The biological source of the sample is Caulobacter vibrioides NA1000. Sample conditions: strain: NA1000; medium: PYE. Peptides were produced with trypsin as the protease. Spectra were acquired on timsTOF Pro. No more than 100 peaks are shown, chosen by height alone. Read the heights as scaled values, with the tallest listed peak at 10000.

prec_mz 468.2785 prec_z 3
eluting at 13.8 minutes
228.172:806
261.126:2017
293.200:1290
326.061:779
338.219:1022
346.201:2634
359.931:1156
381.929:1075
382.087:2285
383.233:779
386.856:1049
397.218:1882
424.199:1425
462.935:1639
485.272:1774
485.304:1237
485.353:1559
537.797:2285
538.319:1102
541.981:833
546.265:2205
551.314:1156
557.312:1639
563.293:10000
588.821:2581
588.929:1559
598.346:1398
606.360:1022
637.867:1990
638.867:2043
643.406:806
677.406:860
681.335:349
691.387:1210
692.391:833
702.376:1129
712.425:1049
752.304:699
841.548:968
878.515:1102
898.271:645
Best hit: KVTAQLAKPYAGR
Probability correct: 90%
Modifications: none
Calculated monoisotopic mass: 1401.8092 Da
Explained intensity: 37%
Bond coverage: 5 of 12
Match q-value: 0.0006
Protein: ATP synthase gamma chain (atpG, B8H5I1)
Position in protein: 123-135
Taxon: Caulobacter vibrioides
Neutral mass: 1401.814 Da
Order not fixed by the main ion series: A4-A7, P9-R13
Matched peaks:
y5	563.293
y6	691.387
y6^2	346.201
y10^2	537.797
y12^2	637.867
b2	228.172
b7	712.425
y5-NH3	546.265
b4-NH3	383.233
y6 M+1	692.391